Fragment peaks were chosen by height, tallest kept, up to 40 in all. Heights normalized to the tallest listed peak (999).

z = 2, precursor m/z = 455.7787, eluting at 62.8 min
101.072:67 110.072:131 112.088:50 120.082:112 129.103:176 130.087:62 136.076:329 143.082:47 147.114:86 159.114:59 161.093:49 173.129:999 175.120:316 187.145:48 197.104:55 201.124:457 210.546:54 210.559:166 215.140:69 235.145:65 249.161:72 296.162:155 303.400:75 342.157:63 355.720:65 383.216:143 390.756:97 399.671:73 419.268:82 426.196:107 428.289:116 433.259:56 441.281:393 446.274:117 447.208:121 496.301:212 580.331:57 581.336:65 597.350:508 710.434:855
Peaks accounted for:
ion	m/z
a2	173.129
y6	710.434
y5	597.350
b2	201.124
y1	175.120
y4	496.301
y3	383.216
imm. H	110.072
internal LT	215.140
y6++	355.720
imm. R-NH3	112.088
internal LT-CO	187.145
Proposed sequence: TVLTIAHR - 0.99
Elemental formula: C40H71N13O11 | Calculated mass: 909.5396 Da | Mass error: +3.6 ppm | Backbone bonds with an ion: 5 of 7 | Precursor neutral mass: 909.543 Da | Residues the ladder does not order: T1-V2, A6-H7

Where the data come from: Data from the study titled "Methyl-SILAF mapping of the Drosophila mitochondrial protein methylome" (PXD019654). This one is from Drosophila melanogaster. Proteolysis was carried out with trypsin. Precursors were fragmented using HCD.